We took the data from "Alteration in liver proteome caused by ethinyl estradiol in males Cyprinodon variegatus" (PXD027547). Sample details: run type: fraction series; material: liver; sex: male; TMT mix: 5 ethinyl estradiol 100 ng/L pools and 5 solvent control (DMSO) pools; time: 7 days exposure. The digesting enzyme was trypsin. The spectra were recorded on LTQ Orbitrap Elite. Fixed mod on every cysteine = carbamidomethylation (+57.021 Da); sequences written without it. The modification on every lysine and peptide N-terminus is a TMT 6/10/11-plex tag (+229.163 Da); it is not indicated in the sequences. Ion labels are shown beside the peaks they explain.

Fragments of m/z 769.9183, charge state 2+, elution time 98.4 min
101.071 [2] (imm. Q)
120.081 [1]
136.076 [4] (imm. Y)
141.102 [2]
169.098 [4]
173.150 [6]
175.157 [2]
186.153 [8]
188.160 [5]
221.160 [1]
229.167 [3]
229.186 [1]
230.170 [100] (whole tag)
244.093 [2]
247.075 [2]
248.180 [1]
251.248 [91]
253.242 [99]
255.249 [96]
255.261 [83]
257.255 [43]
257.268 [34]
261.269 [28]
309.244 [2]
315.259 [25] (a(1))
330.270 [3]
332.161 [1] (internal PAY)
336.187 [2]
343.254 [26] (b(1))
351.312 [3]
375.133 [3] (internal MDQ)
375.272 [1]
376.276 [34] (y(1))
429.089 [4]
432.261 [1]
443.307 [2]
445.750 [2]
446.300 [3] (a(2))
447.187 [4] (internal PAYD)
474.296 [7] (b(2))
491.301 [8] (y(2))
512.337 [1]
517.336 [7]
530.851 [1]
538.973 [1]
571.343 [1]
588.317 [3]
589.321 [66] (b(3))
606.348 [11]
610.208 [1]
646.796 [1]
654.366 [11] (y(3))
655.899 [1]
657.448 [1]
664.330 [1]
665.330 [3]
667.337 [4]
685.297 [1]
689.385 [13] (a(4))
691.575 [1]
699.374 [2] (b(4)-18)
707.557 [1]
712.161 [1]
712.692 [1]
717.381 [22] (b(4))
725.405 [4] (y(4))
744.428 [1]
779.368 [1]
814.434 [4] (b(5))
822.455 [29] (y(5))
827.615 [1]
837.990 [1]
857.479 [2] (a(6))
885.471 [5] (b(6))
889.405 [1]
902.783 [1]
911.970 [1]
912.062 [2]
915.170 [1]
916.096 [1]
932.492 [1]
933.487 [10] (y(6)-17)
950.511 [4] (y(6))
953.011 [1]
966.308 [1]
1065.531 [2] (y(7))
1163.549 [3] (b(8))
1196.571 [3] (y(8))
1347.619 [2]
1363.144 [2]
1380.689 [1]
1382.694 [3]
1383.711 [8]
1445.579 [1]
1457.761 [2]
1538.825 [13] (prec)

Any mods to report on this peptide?
Negative.

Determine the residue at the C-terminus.
K (lysine).

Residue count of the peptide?
Length: 9 residues.

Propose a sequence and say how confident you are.
- LMDQPAYDK (0.99)

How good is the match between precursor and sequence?
Compared with the calculated m/z (769.9181), the error amounts to +0.3 ppm.